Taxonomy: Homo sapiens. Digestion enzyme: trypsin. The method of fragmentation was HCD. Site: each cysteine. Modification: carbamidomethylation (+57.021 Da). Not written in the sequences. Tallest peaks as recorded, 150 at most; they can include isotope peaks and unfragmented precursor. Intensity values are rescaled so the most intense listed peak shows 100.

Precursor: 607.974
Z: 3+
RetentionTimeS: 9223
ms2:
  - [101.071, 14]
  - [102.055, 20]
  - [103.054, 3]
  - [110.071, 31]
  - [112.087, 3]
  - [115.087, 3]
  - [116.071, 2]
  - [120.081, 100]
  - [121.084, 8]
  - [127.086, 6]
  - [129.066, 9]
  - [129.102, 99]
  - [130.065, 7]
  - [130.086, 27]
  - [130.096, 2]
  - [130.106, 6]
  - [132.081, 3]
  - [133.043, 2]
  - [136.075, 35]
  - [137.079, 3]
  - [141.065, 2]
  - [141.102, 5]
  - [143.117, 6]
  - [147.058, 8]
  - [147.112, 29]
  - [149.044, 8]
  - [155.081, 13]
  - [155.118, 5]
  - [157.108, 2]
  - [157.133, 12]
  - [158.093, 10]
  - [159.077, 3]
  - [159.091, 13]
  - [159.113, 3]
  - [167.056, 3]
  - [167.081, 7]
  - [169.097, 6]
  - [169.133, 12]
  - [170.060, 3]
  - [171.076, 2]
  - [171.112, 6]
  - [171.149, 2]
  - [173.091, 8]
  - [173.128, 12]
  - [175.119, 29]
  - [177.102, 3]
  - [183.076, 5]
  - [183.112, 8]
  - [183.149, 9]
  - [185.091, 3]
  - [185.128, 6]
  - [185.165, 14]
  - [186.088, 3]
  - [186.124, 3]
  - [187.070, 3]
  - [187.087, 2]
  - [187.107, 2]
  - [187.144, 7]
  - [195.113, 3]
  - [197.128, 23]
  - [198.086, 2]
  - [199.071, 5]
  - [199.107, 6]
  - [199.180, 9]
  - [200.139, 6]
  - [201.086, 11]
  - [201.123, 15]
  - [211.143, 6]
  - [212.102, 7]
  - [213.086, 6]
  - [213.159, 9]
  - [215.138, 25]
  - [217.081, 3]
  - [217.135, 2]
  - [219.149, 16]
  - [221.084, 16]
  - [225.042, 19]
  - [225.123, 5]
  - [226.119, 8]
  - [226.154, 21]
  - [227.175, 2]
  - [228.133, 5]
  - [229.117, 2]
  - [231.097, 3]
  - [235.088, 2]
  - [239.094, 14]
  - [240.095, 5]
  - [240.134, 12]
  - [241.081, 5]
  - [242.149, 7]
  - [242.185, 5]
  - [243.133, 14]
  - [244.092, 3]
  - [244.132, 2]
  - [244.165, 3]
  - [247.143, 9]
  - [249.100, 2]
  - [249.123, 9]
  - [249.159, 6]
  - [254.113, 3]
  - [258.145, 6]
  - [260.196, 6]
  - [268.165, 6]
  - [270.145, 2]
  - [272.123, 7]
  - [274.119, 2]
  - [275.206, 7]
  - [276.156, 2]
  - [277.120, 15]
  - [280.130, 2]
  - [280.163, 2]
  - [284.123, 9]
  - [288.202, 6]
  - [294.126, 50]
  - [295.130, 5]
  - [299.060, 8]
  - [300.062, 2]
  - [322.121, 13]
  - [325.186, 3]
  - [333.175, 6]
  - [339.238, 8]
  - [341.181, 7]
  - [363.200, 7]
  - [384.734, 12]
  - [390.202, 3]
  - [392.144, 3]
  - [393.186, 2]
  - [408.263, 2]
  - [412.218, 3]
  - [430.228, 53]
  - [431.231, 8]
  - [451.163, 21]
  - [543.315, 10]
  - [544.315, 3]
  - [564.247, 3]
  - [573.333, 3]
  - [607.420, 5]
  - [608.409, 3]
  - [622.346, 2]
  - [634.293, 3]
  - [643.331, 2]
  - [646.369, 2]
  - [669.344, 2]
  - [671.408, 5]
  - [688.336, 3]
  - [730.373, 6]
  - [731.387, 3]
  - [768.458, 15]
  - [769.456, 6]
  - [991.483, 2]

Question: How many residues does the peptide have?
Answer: 15 residues long.

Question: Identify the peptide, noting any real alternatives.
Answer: [+43.0058]-MFEIVFEDPKIPGEK
Est. probability: 0.99
Not ruled out: none

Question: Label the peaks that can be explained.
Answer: 147.112 y1 | 276.156 y2 | 333.175 y3 | 430.228 y4 | 543.315 y5 | 671.408 y6 | 768.458 y7 | 384.734 y7(2+) | 322.121 b2 | 451.163 b3 | 564.247 b4 | 129.102 y1-H2O | 130.086 y1-NH3 | 258.145 y2-H2O | 412.218 y4-H2O | 688.336 b11-NH3(2+) | 147.058 a1 | 294.126 a2 | 268.165 int(IPG) | 284.123 int(PGE) | 339.238 int(PKI) | 341.181 int(DPK) | 390.202 int(FEI) | 392.144 int(FED) | 102.055 immonium E | 120.081 immonium F | 121.084 immonium F M+1 | 295.130 a2 M+1 | 431.231 y4 M+1 | 544.315 y5 M+1 | 769.456 y7 M+1